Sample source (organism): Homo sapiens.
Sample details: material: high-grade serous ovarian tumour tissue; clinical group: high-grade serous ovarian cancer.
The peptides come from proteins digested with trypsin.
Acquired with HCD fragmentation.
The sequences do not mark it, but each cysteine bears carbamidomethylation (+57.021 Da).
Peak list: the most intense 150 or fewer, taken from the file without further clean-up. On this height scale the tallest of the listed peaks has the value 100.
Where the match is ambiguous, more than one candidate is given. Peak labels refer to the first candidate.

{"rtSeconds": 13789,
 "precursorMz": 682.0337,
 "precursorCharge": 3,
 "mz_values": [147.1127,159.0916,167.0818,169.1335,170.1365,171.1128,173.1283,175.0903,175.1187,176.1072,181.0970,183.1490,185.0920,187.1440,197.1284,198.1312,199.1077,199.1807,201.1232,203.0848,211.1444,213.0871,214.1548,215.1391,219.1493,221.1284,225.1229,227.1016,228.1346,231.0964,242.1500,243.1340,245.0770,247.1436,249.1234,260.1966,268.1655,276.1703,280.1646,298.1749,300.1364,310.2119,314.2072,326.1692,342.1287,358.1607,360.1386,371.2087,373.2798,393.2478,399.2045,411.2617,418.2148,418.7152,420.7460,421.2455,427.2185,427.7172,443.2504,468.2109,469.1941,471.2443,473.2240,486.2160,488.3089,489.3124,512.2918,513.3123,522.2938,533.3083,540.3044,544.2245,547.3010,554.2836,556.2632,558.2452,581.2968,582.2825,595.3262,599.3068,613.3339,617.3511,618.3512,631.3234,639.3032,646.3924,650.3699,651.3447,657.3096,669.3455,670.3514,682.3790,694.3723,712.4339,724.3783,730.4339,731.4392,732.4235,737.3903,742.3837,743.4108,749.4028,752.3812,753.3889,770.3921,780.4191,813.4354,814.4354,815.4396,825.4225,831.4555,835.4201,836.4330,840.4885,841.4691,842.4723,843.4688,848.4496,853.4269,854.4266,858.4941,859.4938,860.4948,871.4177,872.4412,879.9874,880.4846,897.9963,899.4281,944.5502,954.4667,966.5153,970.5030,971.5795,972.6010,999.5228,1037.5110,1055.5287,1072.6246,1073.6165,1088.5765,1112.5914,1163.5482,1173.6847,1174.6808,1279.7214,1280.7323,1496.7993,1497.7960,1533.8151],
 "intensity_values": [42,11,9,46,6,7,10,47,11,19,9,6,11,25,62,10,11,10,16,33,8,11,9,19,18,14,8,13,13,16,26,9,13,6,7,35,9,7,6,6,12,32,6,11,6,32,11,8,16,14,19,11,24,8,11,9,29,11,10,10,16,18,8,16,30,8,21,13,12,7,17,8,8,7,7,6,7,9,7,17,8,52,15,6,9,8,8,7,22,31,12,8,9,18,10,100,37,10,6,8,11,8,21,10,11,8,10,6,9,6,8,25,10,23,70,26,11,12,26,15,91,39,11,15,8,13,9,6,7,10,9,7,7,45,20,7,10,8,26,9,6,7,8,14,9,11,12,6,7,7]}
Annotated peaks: y1+ +K (147.1127), y2+ +I (260.1966), y3+ +I (373.2798), y3++ (187.1440), y4+ +D (488.3089), y5+ +E (617.3511), y6+ +L (730.4339), y7+ +Q (858.4941), y8+ +L (971.5795), y9+ +T (1072.6246), y10+ +T (1173.6847), b2+ +MA (203.0848), b3+ +P (300.1364), b4+ +V (399.2045), b5+ +I (512.2918), b6+ +T (613.3339), b7+ +E (742.3837), b8+ +E (871.4177), y6-H2O+ (712.4339), y7-H2O+ (840.4885), y7-NH3+ (841.4691), y7-H2O++ (420.7460), b6-H2O+ (595.3262), b7-H2O+ (724.3783), b8-H2O+ (853.4269), b9-H2O+ (954.4667), a2+ (175.0903), a4+ (371.2087), internal PV-CO (169.1335), internal PV (197.1284), internal TE-H2O (213.0871), internal LQ-CO (214.1548), internal IT (215.1391), internal LE-H2O (225.1229), internal TE (231.0964), internal LQ (242.1500), internal LE (243.1340), internal ED (245.0770), internal APV (268.1655), internal PVI (310.2119), internal VIT (314.2072), internal TEE-H2O (342.1287), internal LED (358.1607), internal TEE (360.1386), internal PVIT (411.2617), internal VITE (443.2504), internal LEDI (471.2443), internal ITEE (473.2240), internal QLED (486.2160), internal PVITE (540.3044), internal PVITEE (669.3455), internal PV-CO 13C (170.1365), internal PV 13C (198.1312), y7-H2O++ 13C (421.2455), y4+ 13C (489.3124), y5+ 13C (618.3512), internal PVITEE 13C (670.3514), y6+ 13C (731.4392), y7-NH3+ 13C (842.4723), y7-NH3+ 13C2 (843.4688), b8-H2O+ 13C (854.4266), y7+ 13C (859.4938), y7+ 13C2 (860.4948), y10+ 13C (1174.6808)
Best candidate: MAPVITEETTLQLEDIIK
Match confidence: confident
Modifications: none
Theoretical neutral mass: 2043.0810 Da
Intensity explained: 62%
Cleavages seen: 16 of 17
Protein: U3 small nucleolar ribonucleoprotein protein MPP10 (MPHOSPH10, O00566)
Species: Homo sapiens
Precursor neutral mass: 2043.079 Da